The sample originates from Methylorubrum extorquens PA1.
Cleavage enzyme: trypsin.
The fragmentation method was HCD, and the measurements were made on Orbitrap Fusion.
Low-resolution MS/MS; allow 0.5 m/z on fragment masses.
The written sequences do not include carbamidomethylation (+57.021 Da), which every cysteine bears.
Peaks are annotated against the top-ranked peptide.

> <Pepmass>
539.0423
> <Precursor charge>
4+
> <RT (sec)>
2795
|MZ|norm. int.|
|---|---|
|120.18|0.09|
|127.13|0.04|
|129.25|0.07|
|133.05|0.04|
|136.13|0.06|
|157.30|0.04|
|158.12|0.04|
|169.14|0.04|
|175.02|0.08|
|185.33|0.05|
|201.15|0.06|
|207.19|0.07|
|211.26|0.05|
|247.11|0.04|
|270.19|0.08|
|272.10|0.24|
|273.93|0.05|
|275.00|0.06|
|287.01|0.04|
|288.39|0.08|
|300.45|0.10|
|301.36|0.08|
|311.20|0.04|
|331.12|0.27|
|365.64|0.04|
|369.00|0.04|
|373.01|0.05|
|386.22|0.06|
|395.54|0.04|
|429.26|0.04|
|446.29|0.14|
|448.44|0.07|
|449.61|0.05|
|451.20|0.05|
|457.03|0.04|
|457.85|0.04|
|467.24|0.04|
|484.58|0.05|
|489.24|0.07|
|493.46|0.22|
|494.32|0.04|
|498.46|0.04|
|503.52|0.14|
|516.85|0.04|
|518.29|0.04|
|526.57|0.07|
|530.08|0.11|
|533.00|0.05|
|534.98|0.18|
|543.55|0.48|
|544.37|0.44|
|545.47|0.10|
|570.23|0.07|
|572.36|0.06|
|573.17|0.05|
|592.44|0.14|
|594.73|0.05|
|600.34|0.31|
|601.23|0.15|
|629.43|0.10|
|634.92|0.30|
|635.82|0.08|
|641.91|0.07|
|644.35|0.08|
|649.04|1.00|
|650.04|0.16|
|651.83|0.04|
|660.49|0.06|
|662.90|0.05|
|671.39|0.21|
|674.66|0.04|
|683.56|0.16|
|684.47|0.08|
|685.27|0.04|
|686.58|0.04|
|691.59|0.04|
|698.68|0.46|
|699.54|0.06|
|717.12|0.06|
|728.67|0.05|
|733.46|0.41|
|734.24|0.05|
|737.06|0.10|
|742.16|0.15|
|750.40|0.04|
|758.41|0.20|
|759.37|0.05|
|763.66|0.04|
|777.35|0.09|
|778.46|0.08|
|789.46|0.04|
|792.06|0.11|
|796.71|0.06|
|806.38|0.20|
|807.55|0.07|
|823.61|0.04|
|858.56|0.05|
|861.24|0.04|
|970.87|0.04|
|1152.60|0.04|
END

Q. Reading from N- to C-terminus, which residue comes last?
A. Arginine (R).

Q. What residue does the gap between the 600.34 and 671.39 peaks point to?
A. The gap comes to 71.05. The residue that fits is alanine (A), residue mass 71.04.

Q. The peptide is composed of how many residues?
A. 20 residues in total.

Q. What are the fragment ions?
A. 120.18 imm. F, 158.12 y1-NH3+, 175.02 y1+, 270.19 b2+, 272.10 y5++, 331.12 y3+, 446.29 y4+, 493.46 b8++, 543.55 y5+ or b9++, 592.44 b10++, 600.34 y6+, 601.23 y6+ isotope, 649.04 b11++, 671.39 y7+, 698.68 b12++, 742.16 b13++, 758.41 y8+, 759.37 y8+ isotope, 777.35 b14++, 806.38 b15++

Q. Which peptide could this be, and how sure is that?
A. IREFARPDTPIVSAGPDGVR
Match confidence: confident
Other candidates: none found

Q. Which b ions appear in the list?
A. b2, b8, b10, b11, b12, b13, b14 and b15.

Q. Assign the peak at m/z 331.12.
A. Identity of m/z 331.12: y3+ - the last 3 residues (GVR), charge 1+.

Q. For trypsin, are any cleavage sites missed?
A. Missed sites: 1, after R2.